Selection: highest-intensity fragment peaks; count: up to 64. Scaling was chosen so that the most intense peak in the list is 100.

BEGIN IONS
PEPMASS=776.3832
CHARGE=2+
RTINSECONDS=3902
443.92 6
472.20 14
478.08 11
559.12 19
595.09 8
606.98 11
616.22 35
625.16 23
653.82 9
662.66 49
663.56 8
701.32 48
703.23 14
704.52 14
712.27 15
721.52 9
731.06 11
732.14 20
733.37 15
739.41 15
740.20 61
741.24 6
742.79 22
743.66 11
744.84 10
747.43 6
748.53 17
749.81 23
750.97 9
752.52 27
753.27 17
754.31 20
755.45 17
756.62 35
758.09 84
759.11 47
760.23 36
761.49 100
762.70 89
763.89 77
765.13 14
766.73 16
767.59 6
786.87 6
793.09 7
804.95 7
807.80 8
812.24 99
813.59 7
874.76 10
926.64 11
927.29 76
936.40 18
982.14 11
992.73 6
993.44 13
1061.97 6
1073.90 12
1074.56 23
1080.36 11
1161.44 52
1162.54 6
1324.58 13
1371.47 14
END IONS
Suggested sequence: GAVYSFDPVGSYQR[+6.0201] - very high, 99%
Formula: C64[13C]6H100N18O22
Calculated mass: 1550.7461 Da
Precursor mass error: +3.7 ppm
Bond coverage: 9 of 13
Organism: Mus musculus
Residues the ladder does not order: G1-V3, P8-V9, Y12-Q13
Fragment assignments: y3 (472.20), b5 (478.08), y4 (559.12), y5 (616.22), b6 (625.16), y11^2+ (662.66), y12^2+ or a7 (712.27), b7 (740.20), b7 iso1 (741.24), y7 (812.24), y8 (927.29), b9 (936.40), b10 (993.44), y9 (1074.56), b11 (1080.36), y10 (1161.44), y10 iso1 (1162.54), y11 (1324.58), b13 (1371.47)

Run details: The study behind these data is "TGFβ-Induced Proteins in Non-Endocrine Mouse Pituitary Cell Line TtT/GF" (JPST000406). Organism(s): Mus musculus. The sample: strain: TtT/GF; material: cultured cells; silac mix: vehicle (light) and SB431542 TGFβ receptor I inhibitor (heavy); fraction: fraction 14. Peptides were generated by digestion with trypsin. The mass spectrometer was LTQ Orbitrap. Fragments were measured at unit resolution, so match them within 0.5 m/z.